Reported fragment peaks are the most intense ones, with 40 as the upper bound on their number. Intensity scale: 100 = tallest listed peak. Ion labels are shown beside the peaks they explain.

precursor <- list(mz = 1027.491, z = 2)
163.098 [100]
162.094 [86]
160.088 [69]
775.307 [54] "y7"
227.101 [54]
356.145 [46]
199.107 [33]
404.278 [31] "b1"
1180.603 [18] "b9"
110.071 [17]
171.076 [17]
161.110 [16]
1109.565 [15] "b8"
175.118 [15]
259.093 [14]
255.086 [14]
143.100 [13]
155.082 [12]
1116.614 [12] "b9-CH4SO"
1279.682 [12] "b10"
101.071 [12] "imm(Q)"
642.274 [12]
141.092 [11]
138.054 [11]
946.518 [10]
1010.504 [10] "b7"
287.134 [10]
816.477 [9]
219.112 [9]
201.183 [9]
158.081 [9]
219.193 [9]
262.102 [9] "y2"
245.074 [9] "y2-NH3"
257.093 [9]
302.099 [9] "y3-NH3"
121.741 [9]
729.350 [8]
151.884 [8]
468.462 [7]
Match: (+304.21)-VSGISM(+15.99)DVAVPEETGQD
Assignment confidence: 80%
Measured neutral mass: 2052.967 Da

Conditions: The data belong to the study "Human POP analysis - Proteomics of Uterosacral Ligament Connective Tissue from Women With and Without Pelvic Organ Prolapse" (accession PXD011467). The sample was sourced from Homo sapiens. The study looks for proteins that differ in uterosacral ligament connective tissue between women with pelvic organ prolapse and control women. Tissue from four prolapse patients and four controls was labelled with iTRAQ, and the labelled samples were pooled and analysed together; candidates were checked by western blot. The protein sample was treated with trypsin for digestion. Recorded on Q Exactive.